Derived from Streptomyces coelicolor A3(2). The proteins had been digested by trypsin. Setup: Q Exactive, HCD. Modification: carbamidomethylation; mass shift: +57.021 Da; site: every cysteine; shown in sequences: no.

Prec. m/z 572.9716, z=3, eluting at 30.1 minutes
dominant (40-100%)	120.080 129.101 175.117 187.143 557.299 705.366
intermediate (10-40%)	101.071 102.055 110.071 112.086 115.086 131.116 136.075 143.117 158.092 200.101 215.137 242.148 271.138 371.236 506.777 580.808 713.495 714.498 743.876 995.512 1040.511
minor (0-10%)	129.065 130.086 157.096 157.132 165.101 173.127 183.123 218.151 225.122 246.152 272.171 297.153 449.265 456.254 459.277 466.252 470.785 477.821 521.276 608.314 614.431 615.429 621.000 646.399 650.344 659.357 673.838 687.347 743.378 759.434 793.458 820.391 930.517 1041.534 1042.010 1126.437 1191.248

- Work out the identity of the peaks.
  m/z 175.117: y1+
m/z 246.152: y2+
m/z 521.276: y4+
m/z 608.314: y5+
m/z 705.366: y6+
m/z 820.391: y7+
m/z 580.808: y10++
m/z 673.838: y12++
m/z 215.137: b2+
m/z 371.236: b3+
m/z 557.299: b5+
m/z 449.265: b8++
m/z 506.777: b9++
m/z 158.092: y1-NH3+
m/z 687.347: y6-H2O+
m/z 743.378: y13-NH3++
m/z 995.512: b9-NH3+
m/z 187.143: a2+
m/z 200.101: int. QA
m/z 456.254: int. LRAD
m/z 101.071: imm Q
m/z 112.086: imm R-NH3
m/z 120.080: imm F

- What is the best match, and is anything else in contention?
  TLRADLARDPSFQAR (confidence 0.99)